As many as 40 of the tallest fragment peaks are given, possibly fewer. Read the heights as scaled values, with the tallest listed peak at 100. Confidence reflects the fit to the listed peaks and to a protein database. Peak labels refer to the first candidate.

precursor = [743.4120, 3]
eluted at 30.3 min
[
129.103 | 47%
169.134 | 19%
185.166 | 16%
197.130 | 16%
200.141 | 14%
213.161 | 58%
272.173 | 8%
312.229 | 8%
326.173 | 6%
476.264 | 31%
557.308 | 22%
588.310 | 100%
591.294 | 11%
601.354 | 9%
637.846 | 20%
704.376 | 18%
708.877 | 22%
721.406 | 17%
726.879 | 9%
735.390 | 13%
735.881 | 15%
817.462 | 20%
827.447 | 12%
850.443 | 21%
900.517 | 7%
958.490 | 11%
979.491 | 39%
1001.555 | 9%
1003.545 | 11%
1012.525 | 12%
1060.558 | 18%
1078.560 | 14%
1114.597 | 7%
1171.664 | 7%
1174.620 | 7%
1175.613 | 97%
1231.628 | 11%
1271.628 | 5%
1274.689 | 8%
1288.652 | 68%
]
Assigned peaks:
129.103 → y1-H2O
601.354 → b5
827.447 → b7
900.517 → y8
958.490 → b8
1001.555 → y9
1171.664 → y11
Candidate peptides:
#1 RSMILPEMVGLTFAVHNGKK, probability 90%
PTMs: none
Calculated monoisotopic mass: 2227.1969 Da
Error: +7.7 ppm
Matched intensity: 12%
Neutral mass: 2227.214 Da
Residues whose order the peaks leave open: R1-L5, P6-E7, G10-L11, F13-K20
Probably co-isolated: AKGGNGWLLDGFPR [z=2] - b2 200.141, y2 272.173, y4 476.264, y5 591.294, y6 704.376, y7 817.462, y8 1003.545, b10 1012.525, y9 1060.558, y11 1231.628, y12 1288.652

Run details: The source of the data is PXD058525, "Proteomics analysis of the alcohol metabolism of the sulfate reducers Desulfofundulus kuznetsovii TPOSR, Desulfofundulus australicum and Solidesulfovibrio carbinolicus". Sample conditions: material: cells; genotype: wild type; treatment: electron donor: ethanol; dose: 20 mM; medium: sulfate basal medium with cobalt and vitamin B12; time: mid-exponential phase. Digestion: trypsin. Fragmentation by HCD; spectra measured on Orbitrap Exploris 480.